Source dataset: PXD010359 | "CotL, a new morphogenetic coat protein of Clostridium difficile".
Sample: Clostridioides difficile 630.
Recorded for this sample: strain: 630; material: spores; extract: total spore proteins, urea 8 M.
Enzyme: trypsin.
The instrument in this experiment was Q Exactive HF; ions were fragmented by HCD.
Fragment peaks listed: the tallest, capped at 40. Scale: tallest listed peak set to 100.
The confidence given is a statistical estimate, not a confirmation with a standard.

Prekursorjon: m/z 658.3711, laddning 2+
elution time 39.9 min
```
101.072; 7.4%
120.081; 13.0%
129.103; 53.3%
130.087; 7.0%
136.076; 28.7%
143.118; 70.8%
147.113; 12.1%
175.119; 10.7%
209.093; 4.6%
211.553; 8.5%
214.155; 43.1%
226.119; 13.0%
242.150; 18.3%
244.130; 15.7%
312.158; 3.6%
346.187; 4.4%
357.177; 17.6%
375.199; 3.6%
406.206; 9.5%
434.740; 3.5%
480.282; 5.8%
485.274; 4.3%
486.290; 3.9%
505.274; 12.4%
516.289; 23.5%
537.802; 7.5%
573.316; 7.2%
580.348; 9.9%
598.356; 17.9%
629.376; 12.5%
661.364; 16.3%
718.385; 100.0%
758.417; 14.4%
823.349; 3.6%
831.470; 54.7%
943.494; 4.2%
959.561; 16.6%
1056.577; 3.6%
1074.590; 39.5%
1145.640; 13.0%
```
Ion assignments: 175.12 = y1; 406.21 = y4; 505.27 = y5; 661.36 = y7; 718.39 = y8; 831.47 = y9; 959.56 = y10; 480.28 = y10^2+; 1074.59 = y11; 537.80 = y11^2+; 1145.64 = y12; 573.32 = y12^2+; 242.15 = b2; 357.18 = b3; 485.27 = b4; 598.36 = b5; 1056.58 = y11-H2O; 580.35 = b5-H2O; 143.12 = a1; 214.16 = a2; 244.13 = DK internal
Interpretation: [+57.0215]-LADKLGGVVGSSR
Confidence in the match: medium, 75%